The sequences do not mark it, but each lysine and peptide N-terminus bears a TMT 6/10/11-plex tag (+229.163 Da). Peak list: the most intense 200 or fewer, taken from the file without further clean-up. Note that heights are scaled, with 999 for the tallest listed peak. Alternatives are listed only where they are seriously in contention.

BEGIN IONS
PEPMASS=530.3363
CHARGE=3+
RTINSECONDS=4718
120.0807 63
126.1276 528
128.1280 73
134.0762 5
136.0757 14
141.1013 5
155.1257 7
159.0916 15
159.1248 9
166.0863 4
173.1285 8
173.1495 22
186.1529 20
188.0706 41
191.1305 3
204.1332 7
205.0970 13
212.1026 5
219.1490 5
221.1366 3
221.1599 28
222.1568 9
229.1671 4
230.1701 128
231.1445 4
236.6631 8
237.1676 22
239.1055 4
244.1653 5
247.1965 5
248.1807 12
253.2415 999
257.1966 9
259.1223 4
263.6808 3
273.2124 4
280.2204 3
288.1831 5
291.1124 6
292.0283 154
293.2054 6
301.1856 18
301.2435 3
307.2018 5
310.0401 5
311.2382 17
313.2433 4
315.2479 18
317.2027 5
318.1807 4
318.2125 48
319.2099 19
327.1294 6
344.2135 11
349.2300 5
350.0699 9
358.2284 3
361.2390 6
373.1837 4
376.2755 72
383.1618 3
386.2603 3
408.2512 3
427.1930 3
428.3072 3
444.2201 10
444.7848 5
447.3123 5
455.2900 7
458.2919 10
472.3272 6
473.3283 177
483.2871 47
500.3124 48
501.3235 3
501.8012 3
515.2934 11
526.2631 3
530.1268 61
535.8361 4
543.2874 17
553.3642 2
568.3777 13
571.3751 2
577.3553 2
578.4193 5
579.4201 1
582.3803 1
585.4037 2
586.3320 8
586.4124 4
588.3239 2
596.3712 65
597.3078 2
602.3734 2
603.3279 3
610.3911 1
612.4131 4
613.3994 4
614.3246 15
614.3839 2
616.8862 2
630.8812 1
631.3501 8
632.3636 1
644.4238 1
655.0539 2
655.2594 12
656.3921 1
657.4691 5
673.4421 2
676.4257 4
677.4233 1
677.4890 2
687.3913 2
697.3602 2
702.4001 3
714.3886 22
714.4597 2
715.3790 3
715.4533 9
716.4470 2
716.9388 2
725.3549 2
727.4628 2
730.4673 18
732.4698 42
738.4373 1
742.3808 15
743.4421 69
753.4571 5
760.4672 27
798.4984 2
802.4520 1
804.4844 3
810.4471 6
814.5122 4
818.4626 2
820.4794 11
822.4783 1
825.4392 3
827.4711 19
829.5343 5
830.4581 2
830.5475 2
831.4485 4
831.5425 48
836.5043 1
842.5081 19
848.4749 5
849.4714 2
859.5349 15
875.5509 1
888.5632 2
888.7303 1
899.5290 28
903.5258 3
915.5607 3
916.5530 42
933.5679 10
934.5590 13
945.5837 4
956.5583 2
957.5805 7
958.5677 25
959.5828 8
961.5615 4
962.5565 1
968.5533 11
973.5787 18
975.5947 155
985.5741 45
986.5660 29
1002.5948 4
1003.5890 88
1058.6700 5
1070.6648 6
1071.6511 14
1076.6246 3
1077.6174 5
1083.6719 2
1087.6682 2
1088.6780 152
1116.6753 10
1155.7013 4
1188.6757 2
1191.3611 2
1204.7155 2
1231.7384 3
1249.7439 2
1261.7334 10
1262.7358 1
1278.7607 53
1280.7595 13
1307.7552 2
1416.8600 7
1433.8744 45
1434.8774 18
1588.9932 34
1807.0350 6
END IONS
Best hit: NRLFVGSIPK
Certainty: 99%
Close rivals: none
Cleavages seen: 9 of 9
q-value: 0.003
Specificity: one end was not made by the enzyme
Residues the ladder does not order: none
Peak labels:
Imm-F	120.0807
tag reporter	126.1276
tag reporter	128.1280
whole tag	230.1701
y2++	237.1676
b3++	307.2018
b1	344.2135
y1	376.2755
y2	473.3283
b2-NH3	483.2871
b2	500.3124
a3	585.4037
y3	586.4124
b3-NH3	596.3712
b3	613.3994
y4	673.4421
y5	730.4673
a4	732.4698
b4-NH3	743.4421
b4	760.4672
y6	829.5343
a5	831.5425
b5-NH3	842.5081
b5	859.5349
a6	888.5632
b6-NH3	899.5290
b6	916.5530
y7-NH3	959.5828
a7	975.5947
b7-H2O	985.5741
b7	1003.5890
a8	1088.6780
b8	1116.6753
parent	1588.9932

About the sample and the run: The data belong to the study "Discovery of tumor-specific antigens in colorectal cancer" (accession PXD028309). Sample organism: Homo sapiens. The sample: material: colon tissue (tumor and matched normal adjacent tissue); clinical group: colorectal cancer patient; extract: MHC class I immunoprecipitation (W6/32); tmt channels: normal adjacent tissue (126) and tumor (127N). The protease used was trypsin. Which instrument? Orbitrap Exploris 480.